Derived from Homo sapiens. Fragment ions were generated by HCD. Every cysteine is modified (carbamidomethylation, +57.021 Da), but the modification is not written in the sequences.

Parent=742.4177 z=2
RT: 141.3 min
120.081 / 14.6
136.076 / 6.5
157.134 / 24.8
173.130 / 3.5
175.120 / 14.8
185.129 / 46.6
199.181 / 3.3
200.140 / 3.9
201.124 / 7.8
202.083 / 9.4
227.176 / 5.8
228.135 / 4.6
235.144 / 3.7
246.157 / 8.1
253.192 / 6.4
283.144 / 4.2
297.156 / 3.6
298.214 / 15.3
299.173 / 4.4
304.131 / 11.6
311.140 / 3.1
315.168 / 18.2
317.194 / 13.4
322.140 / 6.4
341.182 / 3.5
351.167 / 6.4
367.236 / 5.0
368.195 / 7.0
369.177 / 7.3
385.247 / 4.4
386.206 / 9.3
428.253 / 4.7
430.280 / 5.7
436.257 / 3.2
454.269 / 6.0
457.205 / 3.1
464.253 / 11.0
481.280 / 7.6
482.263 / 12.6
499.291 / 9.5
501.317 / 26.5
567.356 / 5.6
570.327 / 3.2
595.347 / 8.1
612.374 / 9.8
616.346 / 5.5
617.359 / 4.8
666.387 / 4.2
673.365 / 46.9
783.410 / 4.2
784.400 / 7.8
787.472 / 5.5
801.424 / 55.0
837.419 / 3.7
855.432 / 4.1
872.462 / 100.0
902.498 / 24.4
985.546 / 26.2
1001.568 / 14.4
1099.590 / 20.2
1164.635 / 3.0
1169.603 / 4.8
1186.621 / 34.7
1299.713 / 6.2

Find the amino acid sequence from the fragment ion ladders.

Precursor m/z 742.4177, charge 2+, neutral mass 1482.821 Da.

y ions read from the C-terminal end; the starting point is water plus a proton (19.018):
y1 175.120: +156.102 = R
y2 246.157: +71.037 = A
y3 317.194: +71.037 = A
y4 430.280: +113.086 = L/I
y5 501.317: +71.037 = A
y6 616.346: +115.029 = D
y7 673.365: +57.019 = G
y8 801.424: +128.059 = Q
y9 872.462: +71.038 = A
y10 985.546: +113.084 = L/I
y11 1099.590: +114.044 = N
y12 1186.621: +87.031 = S
y13 1299.713: +113.092 = L/I
What remains between the final y ion and the whole peptide (MH+)? 184.12 = maybe A + L/I; order not shown

b series | from N-terminus | start H+ (1.007):
b2 185.129: +184.122 = maybe A + L/I; order not shown
b3 298.214: +113.085 = L/I
b4 385.247: +87.033 = S
b5 499.291: +114.044 = N
b6 612.374: +113.083 = L/I

Result: [gap 184.122]LSNLAQGDALAAR, incomplete where a mass is shown. L stands for leucine or isoleucine, which have the same mass.

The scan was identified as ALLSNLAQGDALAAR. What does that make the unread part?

AL accounts for the 184.122 gap (calc. 184.121).
Total: 1482.815 Da calculated, 1482.821 Da from the precursor.

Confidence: almost certain, 99%
Fragment annotation: 157.134 [a2] | 173.130 [internal-LS-CO] | 175.120 [y1] | 185.129 [b2] | 199.181 [internal-LL-CO] | 200.140 [internal-NL-CO] | 201.124 [internal-LS] | 202.083 [internal-SN] | 227.176 [internal-LL] | 228.135 [internal-NL] | 246.157 [y2] | 297.156 [internal-LSN-H2O] | 298.214 [b3] | 299.173 [internal-NLA] | 315.168 [internal-LSN] | 317.194 [y3] | 367.236 [b4-H2O] | 385.247 [b4] | 386.206 [internal-SNLA] | 428.253 [internal-LLSN] | 430.280 [y4] | 481.280 [b5-H2O] | 482.263 [b5-NH3] | 499.291 [b5] | 501.317 [y5] | 595.347 [b6-NH3] | 612.374 [b6] | 616.346 [y6] | 666.387 [b7-NH3] | 673.365 [y7] | 783.410 [y8-H2O] | 784.400 [y8-NH3] | 801.424 [y8] | 855.432 [y9-NH3] | 872.462 [y9] | 985.546 [y10] | 1099.590 [y11] | 1169.603 [y12-NH3] | 1186.621 [y12] | 1299.713 [y13]